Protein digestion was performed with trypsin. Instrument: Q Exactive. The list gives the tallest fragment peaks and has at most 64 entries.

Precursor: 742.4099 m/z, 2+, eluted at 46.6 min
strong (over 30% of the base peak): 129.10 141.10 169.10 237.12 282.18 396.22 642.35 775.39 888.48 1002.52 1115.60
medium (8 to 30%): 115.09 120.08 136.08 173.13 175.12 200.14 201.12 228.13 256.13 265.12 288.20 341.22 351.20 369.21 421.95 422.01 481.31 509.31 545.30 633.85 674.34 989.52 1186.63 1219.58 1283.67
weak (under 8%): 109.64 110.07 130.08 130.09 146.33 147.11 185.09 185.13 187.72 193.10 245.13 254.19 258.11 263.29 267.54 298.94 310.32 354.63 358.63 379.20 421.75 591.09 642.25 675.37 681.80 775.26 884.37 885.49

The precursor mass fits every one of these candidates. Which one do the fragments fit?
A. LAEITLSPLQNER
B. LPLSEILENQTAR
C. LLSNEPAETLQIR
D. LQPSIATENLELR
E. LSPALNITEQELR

E, LSPALNITEQELR. Count the b and y ions that match: 2 for A, 1 for B, 2 for C, 2 for D and 12 for E.

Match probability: 0.99
Matched peaks: y1 at 175.12, y2 at 288.20, y4 at 545.30, y5 at 674.34, y6 at 775.39, y7 at 888.48, y8 at 1002.52, y9 at 1115.60, y10 at 1186.63, y11++ at 642.35, b2 at 201.12, b4 at 369.21, y6-H2O++ at 379.20, y11-NH3++ at 633.85, b4-H2O at 351.20, a2 at 173.13, a4 at 341.22, int. PA-CO at 141.10, int. PA at 169.10, int. SP at 185.09, int. AL at 185.13, int. LN-CO at 200.14, int. LN at 228.13, int. SPA at 256.13, int. EQ at 258.11, int. PAL at 282.18, int. PALN at 396.22, int. PALNI at 509.31